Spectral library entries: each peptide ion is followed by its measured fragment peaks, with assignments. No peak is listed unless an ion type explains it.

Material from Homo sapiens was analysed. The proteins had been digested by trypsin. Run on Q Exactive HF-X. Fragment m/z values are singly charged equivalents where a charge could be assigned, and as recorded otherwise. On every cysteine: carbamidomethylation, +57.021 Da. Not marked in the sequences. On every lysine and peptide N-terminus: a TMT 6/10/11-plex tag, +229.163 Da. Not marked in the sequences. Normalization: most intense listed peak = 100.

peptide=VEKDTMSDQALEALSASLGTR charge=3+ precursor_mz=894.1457
158.092 / 3.8 = y1-17
175.119 / 13.8 = y1
230.170 / 30.2 = whole tag
301.243 / 5.1 = a1
316.161 / 3.5 = y3-17
329.238 / 8.0 = b1
333.188 / 3.9 = y3
458.281 / 5.7 = b2
533.304 / 5.9 = y5
604.341 / 6.8 = y6
673.857 / 4.2 = b8-18^2
804.457 / 16.7 = y8
875.495 / 31.9 = y9
930.566 / 43.9 = b4
986.525 / 4.7 = y10-18
1004.536 / 31.1 = y10
1031.614 / 11.5 = b5
1117.621 / 20.8 = y11
1134.661 / 6.7 = a6
1162.655 / 10.4 = b6
1188.658 / 15.0 = y12
1221.693 / 4.1 = a7
1249.687 / 8.6 = b7
1299.689 / 7.5 = y13-17
1316.717 / 18.4 = y13
1364.714 / 100.0 = b8
1464.779 / 16.9 = a9
1492.773 / 62.7 = b9
1518.774 / 8.2 = y15
1535.814 / 9.4 = a10
1545.789 / 3.6 = b10-18
1563.810 / 71.8 = b10
1648.902 / 3.3 = a11
1649.809 / 3.5 = y16
1676.896 / 27.8 = b11
1750.863 / 7.8 = y17
1805.937 / 30.6 = b12
1876.973 / 19.0 = b13
1990.061 / 4.0 = b14
2059.077 / 3.0 = b15-18
2223.149 / 3.5 = y19
Match confidence: 0.99

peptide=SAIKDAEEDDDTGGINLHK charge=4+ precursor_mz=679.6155
102.055 / 2.4 = immonium E
110.071 / 22.6 = immonium H
159.076 / 2.5 = TG internal
200.139 / 6.1 = IN-28 internal
216.098 / 2.0 = TGG internal
228.134 / 4.7 = IN internal
230.170 / 38.9 = whole tag
251.151 / 2.0 = LH internal
317.202 / 3.5 = b1
376.276 / 56.6 = y1
388.239 / 4.1 = b2
501.323 / 4.4 = b3
513.335 / 100.0 = y2
534.821 / 2.5 = y8^2
583.826 / 2.3 = y9-17^2
626.419 / 18.7 = y3
723.435 / 2.1 = y4-17
740.462 / 26.2 = y4
858.582 / 8.6 = b4
967.589 / 2.5 = y7
973.609 / 32.1 = b5
1044.644 / 16.5 = b6
1173.690 / 26.0 = b7
1302.732 / 17.2 = b8
1417.759 / 23.1 = b9
1532.785 / 25.8 = b10
1629.803 / 6.5 = b11-18
1647.813 / 49.8 = b11
1748.857 / 7.4 = b12
1787.871 / 4.3 = b13-18
1805.882 / 23.4 = b13
1844.887 / 4.6 = b14-18
1862.902 / 94.5 = b14
1947.990 / 9.0 = a15
1975.989 / 12.8 = b15
2072.025 / 2.2 = b16-18
2090.026 / 17.3 = b16
Match confidence: 0.99

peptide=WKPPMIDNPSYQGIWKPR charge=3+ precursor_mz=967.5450
136.076 / 6.6 = immonium Y
175.119 / 9.0 = y1
230.170 / 95.8 = whole tag
272.172 / 24.0 = y2
387.255 / 26.8 = b2^2
416.250 / 28.4 = b1
455.318 / 5.5 = KP internal
544.344 / 7.0 = WK internal
554.264 / 10.6 = PPMID internal
629.429 / 6.6 = y3
668.307 / 7.4 = PPMIDN internal
714.449 / 4.4 = GIWK internal
745.513 / 24.6 = a2
773.508 / 66.1 = b2
798.484 / 4.6 = y4-17
815.510 / 25.0 = y4
870.560 / 8.0 = b3
928.594 / 7.1 = y5
985.615 / 39.8 = y6
1070.659 / 21.3 = a5
1096.648 / 13.4 = y7-17
1098.654 / 49.8 = b5
1113.673 / 29.2 = y7
1183.743 / 9.4 = a6
1211.737 / 13.6 = b6
1276.737 / 34.6 = y8
1326.765 / 100.0 = b7
1363.762 / 18.1 = y9
1440.807 / 89.7 = b8
1460.822 / 98.5 = y10
1537.867 / 4.8 = b9
1557.839 / 7.6 = y11-17
1574.866 / 23.6 = y11
1575.868 / 34.4 = y11 iso1
1624.893 / 22.2 = b10
1689.889 / 11.3 = y12
2128.121 / 13.7 = y16
Match confidence: 0.99